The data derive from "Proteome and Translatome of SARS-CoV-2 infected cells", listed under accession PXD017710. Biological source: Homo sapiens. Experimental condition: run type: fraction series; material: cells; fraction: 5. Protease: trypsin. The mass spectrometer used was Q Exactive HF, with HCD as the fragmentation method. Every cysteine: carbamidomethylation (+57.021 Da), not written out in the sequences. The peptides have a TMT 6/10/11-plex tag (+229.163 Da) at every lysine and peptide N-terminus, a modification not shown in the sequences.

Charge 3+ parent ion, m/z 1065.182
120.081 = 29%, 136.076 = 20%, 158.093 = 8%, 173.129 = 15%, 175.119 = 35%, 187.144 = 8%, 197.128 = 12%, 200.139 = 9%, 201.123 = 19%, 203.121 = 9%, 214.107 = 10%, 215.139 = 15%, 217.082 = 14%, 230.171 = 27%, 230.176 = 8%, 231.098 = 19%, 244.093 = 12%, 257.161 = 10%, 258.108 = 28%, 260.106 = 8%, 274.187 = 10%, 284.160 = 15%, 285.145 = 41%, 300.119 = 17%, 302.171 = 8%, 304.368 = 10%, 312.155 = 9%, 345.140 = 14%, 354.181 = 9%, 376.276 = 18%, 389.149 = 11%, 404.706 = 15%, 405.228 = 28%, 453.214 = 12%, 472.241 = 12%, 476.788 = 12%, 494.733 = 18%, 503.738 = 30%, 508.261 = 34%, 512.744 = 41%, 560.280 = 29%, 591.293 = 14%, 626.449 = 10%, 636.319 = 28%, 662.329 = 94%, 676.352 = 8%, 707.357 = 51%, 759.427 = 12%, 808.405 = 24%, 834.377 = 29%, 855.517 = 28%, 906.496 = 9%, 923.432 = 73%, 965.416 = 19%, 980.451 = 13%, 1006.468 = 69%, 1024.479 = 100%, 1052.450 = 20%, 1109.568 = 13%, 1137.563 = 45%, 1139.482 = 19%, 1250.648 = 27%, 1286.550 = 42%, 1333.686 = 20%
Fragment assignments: 120.081 = imm. F, 136.076 = imm. Y, 158.093 = y1-NH3, 173.129 = TV-CO internal, 175.119 = y1, 187.144 = TI-CO internal, 197.128 = TI-H2O internal, 201.123 = TV internal, 215.139 = TI internal, 217.082 = TD internal, 230.171 = intact tag, 231.098 = TE internal, 244.093 = DQ internal, 257.161 = y2-NH3, 258.108 = AGE internal, 274.187 = y2, 284.160 = TVT-H2O internal, 302.171 = TVT internal, 345.140 = TEN internal, 389.149 = AGEM internal, 405.228 = y3, 508.261 = b2, 591.293 = y5, 636.319 = b3, 662.329 = y6, 707.357 = b4, 808.405 = b5, 834.377 = y8, 923.432 = b6, 965.416 = y9, 1006.468 = b7-H2O, 1024.479 = b7, 1052.450 = y10, 1109.568 = a8, 1137.563 = b8, 1139.482 = y11, 1250.648 = b9, 1286.550 = y12, 1333.686 = b10-H2O
Peptide matches: {"YDQATDTILTVTENIFSSMGDAGEMVR": "99%"}
Modified residues: only the fixed ones; Chemical formula: C133[13C]4H218N33[15N]O49S2; Calculated mass: 3192.5158 Da; Explained intensity: 73%; Source protein: Talin-1 (TLN1, Q9Y490); Position in protein: 798-824; Organism: Homo sapiens; Order not shown by the fragments: Y1-D2, T10-I15, G20-D21, G23-E24